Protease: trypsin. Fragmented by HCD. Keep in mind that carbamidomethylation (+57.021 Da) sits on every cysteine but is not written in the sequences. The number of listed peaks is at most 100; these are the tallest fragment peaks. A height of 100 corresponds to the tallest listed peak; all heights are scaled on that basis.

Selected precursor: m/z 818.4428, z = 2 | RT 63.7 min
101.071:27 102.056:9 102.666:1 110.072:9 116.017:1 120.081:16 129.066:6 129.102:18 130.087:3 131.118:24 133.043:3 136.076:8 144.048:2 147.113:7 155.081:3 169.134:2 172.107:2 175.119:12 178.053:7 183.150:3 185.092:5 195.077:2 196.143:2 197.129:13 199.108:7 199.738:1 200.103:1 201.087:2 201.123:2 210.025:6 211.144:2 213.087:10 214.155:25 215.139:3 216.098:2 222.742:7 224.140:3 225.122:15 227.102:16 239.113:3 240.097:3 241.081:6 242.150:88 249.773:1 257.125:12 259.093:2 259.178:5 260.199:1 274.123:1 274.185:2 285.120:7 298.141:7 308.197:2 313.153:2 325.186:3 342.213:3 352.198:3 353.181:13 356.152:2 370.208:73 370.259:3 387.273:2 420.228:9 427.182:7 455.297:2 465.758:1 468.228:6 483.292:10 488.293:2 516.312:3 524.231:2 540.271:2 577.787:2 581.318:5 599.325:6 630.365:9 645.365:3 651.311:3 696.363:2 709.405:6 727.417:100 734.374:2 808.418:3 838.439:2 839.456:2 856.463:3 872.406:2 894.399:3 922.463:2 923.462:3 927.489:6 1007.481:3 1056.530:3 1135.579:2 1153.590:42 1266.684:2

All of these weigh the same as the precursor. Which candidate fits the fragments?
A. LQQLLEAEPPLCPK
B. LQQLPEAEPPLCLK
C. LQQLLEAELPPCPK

B.

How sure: confident, 99%
What each peak is: imm. Q at 101.071 | imm. E at 102.056 | y1-H2O at 129.102 | y1-NH3 at 130.087 | imm. C(cam) at 133.043 | y1 at 147.113 | internal LP-CO at 183.150 | internal PE-CO at 199.108 | internal EA at 201.087 | internal LP at 211.144 | a2 at 214.155 | b2-H2O at 224.140 | b2-NH3 at 225.122 | internal PE at 227.102 | b2 at 242.150 | internal QQ at 257.125 | y2 at 260.199 | internal LC at 274.123 | internal PEA at 298.141 | internal PPL at 308.197 | a3 at 342.213 | b3-H2O at 352.198 | b3-NH3 at 353.181 | b3 at 370.208 | y3 at 420.228 | internal PEAE at 427.182 | a4 at 455.297 | internal PPLC at 468.228 | b4 at 483.292 | y5 at 630.365 | y6 at 727.417 | y7-H2O at 838.439 | y7 at 856.463 | y8 at 927.489 | y9 at 1056.530 | y10-H2O at 1135.579 | y10 at 1153.590 | y11 at 1266.684